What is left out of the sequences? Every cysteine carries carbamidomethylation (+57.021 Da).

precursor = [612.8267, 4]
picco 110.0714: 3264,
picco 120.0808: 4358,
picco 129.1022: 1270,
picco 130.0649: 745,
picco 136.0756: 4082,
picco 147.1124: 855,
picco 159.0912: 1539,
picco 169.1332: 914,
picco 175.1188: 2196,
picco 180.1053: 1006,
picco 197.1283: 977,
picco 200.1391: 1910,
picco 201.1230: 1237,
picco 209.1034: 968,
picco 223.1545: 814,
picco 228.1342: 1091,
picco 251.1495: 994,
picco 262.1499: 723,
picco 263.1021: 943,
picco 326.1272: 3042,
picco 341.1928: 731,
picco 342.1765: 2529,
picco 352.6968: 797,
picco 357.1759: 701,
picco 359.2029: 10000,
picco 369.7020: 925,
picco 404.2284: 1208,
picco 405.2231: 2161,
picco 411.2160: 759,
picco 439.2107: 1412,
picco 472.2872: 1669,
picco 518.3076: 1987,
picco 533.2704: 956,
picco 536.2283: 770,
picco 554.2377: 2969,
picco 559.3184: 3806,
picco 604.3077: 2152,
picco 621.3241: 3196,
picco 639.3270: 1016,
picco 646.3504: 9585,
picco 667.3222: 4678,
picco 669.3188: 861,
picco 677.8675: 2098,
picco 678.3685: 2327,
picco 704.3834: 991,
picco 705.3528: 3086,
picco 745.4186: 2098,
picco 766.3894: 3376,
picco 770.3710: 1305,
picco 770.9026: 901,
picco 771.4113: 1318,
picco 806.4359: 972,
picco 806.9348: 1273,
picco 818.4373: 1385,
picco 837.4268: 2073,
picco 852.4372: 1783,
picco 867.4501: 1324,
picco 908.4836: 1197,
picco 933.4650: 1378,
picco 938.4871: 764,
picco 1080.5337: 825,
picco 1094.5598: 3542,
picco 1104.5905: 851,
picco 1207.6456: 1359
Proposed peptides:
- MGHIDLVAPVAHIWYVSSLPSR (confidence 99%)
PTMs: none
Elemental formula: C113H174N30O29S
Calculated mass: 2447.2784 Da
Error: -0.3 ppm
Intensity explained: 78%
Bond coverage: 17 of 21
Neutral mass: 2447.278 Da
Order taken from the database: M1-H3, P9-A11
Annotation:
picco 110.0714: 3264 immonium H,
picco 120.0808: 4358 ?,
picco 129.1022: 1270 ?,
picco 130.0649: 745 ?,
picco 136.0756: 4082 immonium Y,
picco 147.1124: 855 ?,
picco 159.0912: 1539 immonium W,
picco 169.1332: 914 int(PV-CO),
picco 175.1188: 2196 y1+,
picco 180.1053: 1006 y3++,
picco 197.1283: 977 int(PV),
picco 200.1391: 1910 ?,
picco 201.1230: 1237 int(SL),
picco 209.1034: 968 int(AH),
picco 223.1545: 814 int(HI-CO),
picco 228.1342: 1091 y4-NH3++,
picco 251.1495: 994 int(HI),
picco 262.1499: 723 y2+,
picco 263.1021: 943 ?,
picco 326.1272: 3042 b3+,
picco 341.1928: 731 y3-H2O+,
picco 342.1765: 2529 y3-NH3+,
picco 352.6968: 797 ?,
picco 357.1759: 701 ?,
picco 359.2029: 10000 y3+,
picco 369.7020: 925 ?,
picco 404.2284: 1208 ?,
picco 405.2231: 2161 int(PVAH),
picco 411.2160: 759 a4+,
picco 439.2107: 1412 b4+,
picco 472.2872: 1669 y4+,
picco 518.3076: 1987 int(PVAHI),
picco 533.2704: 956 ?,
picco 536.2283: 770 b5-H2O+,
picco 554.2377: 2969 b5+,
picco 559.3184: 3806 y5+,
picco 604.3077: 2152 ?,
picco 621.3241: 3196 b12++,
picco 639.3270: 1016 a6+,
picco 646.3504: 9585 y6+,
picco 667.3222: 4678 b6+,
picco 669.3188: 861 ?,
picco 677.8675: 2098 b13++,
picco 678.3685: 2327 b13++ 13C,
picco 704.3834: 991 int(PVAHIW),
picco 705.3528: 3086 ?,
picco 745.4186: 2098 y7+,
picco 766.3894: 3376 b7+,
picco 770.3710: 1305 ?,
picco 770.9026: 901 b14++,
picco 771.4113: 1318 b14++ 13C,
picco 806.4359: 972 y14++,
picco 806.9348: 1273 y14++ 13C,
picco 818.4373: 1385 ?,
picco 837.4268: 2073 b8+,
picco 852.4372: 1783 b15++,
picco 867.4501: 1324 ?,
picco 908.4836: 1197 y8+,
picco 933.4650: 1378 ?,
picco 938.4871: 764 ?,
picco 1080.5337: 825 ?,
picco 1094.5598: 3542 y9+,
picco 1104.5905: 851 b11+,
picco 1207.6456: 1359 y10+

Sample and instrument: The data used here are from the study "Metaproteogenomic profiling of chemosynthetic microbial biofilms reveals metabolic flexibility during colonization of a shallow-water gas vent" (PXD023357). Experimental condition: organism: microbial mat metagenome (Epsilon- and Gammaproteobacteria); material: filamentous microbial biofilm; setting: shallow-water marine gas vent, about 3 m depth; extract: total protein, Laemmli buffer and urea, in-gel trypsin digest; method: label-free nanoLC-MS/MS, C18, Q Exactive HF, data-dependent acquisition. The protease used was trypsin.